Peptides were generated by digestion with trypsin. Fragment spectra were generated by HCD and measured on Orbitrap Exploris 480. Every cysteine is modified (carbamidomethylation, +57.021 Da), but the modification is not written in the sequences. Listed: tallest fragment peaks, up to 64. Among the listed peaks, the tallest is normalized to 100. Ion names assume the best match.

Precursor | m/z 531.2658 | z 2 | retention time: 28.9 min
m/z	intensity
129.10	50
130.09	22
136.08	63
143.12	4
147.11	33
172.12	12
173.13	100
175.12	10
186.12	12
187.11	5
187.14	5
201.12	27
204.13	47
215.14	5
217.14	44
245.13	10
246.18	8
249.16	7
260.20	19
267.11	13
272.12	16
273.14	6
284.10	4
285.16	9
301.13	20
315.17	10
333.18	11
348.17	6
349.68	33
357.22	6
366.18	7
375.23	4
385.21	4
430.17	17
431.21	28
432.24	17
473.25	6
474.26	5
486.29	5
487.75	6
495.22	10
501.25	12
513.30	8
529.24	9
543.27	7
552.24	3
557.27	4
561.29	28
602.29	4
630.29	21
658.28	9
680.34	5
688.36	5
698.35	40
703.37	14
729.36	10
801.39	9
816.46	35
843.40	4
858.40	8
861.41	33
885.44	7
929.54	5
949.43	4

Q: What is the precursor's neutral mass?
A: With 1.00728 as the proton mass, (m/z − 1.00728) × 2 = 1060.517 Da.

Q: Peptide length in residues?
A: Residue count: 9.

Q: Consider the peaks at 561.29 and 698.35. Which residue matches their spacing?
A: The residue matching the gap of 137.06 is histidine (H), residue mass 137.06.

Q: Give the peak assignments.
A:
147.11	y1
204.13	y2
333.18	y3
432.24	y4
561.29	y5
698.35	y6
349.68	y6++
861.41	y7
431.21	y7++
487.75	y8++
201.12	b2
501.25	b4
630.29	b5
729.36	b6
858.40	b7
129.10	y1-H2O
130.09	y1-NH3
186.12	y2-H2O
187.11	y2-NH3
315.17	y3-H2O
543.27	y5-H2O
680.34	y6-H2O
843.40	y7-H2O
173.13	a2
473.25	a4
602.29	a5
267.11	internal HE
273.14	internal YH-CO
301.13	internal YH
348.17	internal HEV-H2O
366.18	internal HEV
430.17	internal YHE
495.22	internal HEVE
529.24	internal YHEV
136.08	Y immonium

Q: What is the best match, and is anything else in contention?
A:
  SLYHEVEGK, confident

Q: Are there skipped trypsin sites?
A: No missed cleavages.